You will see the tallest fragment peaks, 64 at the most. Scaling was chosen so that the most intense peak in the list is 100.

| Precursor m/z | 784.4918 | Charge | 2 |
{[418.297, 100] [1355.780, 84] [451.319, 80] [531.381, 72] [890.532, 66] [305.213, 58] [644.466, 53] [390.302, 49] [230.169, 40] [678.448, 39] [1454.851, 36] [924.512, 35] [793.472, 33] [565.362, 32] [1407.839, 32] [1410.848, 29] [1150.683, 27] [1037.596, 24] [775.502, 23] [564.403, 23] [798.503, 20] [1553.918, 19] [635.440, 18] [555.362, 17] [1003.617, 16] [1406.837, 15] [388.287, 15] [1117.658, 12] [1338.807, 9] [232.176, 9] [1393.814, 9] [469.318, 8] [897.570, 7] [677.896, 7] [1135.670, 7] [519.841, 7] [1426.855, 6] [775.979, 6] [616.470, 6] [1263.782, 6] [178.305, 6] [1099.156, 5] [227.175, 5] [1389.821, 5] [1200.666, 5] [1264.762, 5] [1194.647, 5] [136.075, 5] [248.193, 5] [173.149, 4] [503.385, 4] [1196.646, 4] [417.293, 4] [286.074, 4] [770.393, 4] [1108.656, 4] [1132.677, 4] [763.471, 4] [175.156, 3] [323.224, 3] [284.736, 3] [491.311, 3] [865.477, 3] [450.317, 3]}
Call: (+304.21)-ILLMDLNK(+304.21) (confidence 0.99)
Modifications: a TMTpro tag on the N-terminus and a TMTpro tag on K8; Elemental formula: C59[13C]14H128N12[15N]4O18S; Calculated mass: 1566.9664 Da; Mass error: +1.7 ppm; Matched intensity: 59%; Backbone bonds with an ion: 7 of 7; From protein: Serum paraoxonase/arylesterase 1 (Pon1, P52430); Species: Mus musculus; Stretches of unproven order: none
Peaks accounted for: 418.297: b1; 451.319: y1; 531.381: b2; 890.532: b5; 305.213: whole tag; 644.466: b3; 390.302: a1; 678.448: y3; 924.512: y5; 793.472: y4; 565.362: y2; 1150.683: y7; 1037.596: y6; 775.502: b4; 1003.617: b6; 1117.658: b7; 775.979: prec-NH3++; 616.470: a3; 227.175: internal LL; 503.385: a2; 1132.677: y7-H2O

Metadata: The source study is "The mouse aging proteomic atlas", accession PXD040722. Organism of origin: Mus musculus. Recorded for this sample: strain: C57BL/6J; genotype: wild type; mixed in run: ages 6, 15, 24 and 30 months. Proteins were cut into peptides with trypsin. MS used: Orbitrap Fusion Lumos.